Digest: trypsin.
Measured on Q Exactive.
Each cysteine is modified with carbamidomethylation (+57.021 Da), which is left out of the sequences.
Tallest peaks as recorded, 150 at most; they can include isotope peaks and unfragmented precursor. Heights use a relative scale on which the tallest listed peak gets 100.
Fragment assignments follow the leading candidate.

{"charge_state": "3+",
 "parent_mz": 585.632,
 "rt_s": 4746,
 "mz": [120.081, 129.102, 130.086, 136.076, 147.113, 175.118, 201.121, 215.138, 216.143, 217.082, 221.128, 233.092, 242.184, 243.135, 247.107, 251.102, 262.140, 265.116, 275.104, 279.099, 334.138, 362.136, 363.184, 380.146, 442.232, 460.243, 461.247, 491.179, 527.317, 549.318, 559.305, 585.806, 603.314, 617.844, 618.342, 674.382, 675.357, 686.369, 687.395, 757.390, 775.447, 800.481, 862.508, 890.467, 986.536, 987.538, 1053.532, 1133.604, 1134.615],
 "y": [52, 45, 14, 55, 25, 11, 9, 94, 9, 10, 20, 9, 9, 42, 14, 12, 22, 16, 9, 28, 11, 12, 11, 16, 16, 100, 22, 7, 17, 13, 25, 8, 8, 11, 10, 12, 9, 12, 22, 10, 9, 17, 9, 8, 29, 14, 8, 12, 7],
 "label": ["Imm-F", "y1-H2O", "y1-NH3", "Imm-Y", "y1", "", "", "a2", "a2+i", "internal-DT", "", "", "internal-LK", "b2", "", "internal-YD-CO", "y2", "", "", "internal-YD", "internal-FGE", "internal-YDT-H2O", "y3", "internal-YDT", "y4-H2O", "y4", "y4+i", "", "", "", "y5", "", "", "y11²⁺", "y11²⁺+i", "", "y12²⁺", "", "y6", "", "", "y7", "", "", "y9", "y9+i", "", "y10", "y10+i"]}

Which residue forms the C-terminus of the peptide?
Residue: lysine (K).

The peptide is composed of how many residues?
Residues: 15.

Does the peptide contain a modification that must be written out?
Modifications to report: none.

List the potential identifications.
#1 IEYDTFGELKVPTDK | secure